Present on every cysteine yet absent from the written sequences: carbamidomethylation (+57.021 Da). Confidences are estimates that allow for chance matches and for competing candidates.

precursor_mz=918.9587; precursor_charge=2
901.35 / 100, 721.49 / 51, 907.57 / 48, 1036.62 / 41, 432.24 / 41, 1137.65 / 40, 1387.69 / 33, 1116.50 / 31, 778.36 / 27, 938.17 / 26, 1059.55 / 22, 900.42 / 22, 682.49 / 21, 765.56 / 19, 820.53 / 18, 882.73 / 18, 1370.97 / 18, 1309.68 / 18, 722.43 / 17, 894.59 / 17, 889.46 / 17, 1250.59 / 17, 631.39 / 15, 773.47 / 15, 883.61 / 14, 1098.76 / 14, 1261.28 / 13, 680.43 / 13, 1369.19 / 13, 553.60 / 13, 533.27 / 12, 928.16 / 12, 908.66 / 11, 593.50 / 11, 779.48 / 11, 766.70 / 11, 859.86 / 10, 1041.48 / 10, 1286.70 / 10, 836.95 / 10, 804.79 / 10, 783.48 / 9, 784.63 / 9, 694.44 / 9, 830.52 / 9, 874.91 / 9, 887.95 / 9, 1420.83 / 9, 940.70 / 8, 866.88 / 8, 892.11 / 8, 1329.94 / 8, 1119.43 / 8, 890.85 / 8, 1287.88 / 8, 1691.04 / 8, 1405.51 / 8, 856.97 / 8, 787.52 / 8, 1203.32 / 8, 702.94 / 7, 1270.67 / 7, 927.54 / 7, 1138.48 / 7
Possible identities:
  VTVVETATEEGSTTPTSK 0.99
PTMs: none
Elemental formula: C76H129N19O33
Bond coverage: 9 of 17
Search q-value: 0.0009
Measured neutral mass: 1835.903 Da
What each peak is:
y4: 432.24
y5: 533.27
y7: 721.49
y8: 778.36
y9: 907.57
y10: 1036.62
y11: 1137.65
y13: 1309.68
b10: 1059.55
b11: 1116.50
b14: 1405.51
b17: 1691.04
y9-H2O: 889.46
b7-H2O: 682.49
b8-H2O: 783.48
b10-H2O: 1041.48
b13-H2O: 1286.70
b14-H2O: 1387.69
a8: 773.47
y7 iso1: 722.43
y8 iso1: 779.48
y9 iso1: 908.66
y11 iso1: 1138.48
b13-H2O iso1: 1287.88

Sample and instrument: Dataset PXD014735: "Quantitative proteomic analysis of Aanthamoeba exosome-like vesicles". Organism: Acanthamoeba castellanii. The sample: strain: ATCC 30010; material: extracellular vesicles from culture supernatant; medium: PYG medium (proteose peptone yeast extract glucose); extract: exosome-like vesicle protein, trypsin digest, desalted. The peptides come from proteins digested with trypsin. Spectra were recorded on LTQ Orbitrap using CID fragmentation. Low-resolution MS/MS; allow 0.5 m/z on fragment masses.